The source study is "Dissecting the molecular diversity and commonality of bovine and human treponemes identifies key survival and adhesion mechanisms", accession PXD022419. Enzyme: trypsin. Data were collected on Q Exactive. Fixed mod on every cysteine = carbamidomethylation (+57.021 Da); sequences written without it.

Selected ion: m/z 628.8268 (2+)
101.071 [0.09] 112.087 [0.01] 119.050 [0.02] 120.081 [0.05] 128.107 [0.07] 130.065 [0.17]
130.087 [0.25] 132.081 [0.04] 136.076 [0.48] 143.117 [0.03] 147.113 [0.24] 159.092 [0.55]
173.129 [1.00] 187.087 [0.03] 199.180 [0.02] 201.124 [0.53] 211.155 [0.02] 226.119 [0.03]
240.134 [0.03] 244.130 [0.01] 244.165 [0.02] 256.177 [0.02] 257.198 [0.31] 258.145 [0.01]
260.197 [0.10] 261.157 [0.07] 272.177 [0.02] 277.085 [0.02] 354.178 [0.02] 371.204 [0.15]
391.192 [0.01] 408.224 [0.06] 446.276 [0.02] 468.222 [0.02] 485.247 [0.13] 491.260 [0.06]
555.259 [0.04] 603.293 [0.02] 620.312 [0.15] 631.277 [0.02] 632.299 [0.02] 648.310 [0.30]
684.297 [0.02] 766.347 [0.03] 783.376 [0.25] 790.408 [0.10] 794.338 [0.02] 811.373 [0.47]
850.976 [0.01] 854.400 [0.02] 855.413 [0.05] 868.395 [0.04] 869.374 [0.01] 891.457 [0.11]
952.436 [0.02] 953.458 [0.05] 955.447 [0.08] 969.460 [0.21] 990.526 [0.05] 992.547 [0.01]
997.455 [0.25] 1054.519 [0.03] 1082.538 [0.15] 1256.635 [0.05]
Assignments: 147.11 y1, 260.20 y2, 446.28 y3, 256.18 b2, 371.20 b3, 485.25 b4, 648.31 b5, 811.37 b6, 997.46 b7, 130.09 y1-NH3, 1082.54 y8-H2O, 354.18 b3-NH3, 468.22 b4-NH3, 631.28 b5-NH3, 783.38 a6, 969.46 a7, 620.31 precursor-NH3++, 1256.64 precursor, 112.09 immonium R-NH3, 136.08 immonium Y, 159.09 immonium W
Likeliest peptide: RVDNYYWLK, probability 99%
Theoretical neutral mass: 1255.6350 Da; Error: +3.3 ppm; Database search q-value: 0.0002; Protein: Protease 2 (ptrB, S5ZKZ4); Protein positions: 60-68; Precursor neutral mass: 1255.639 Da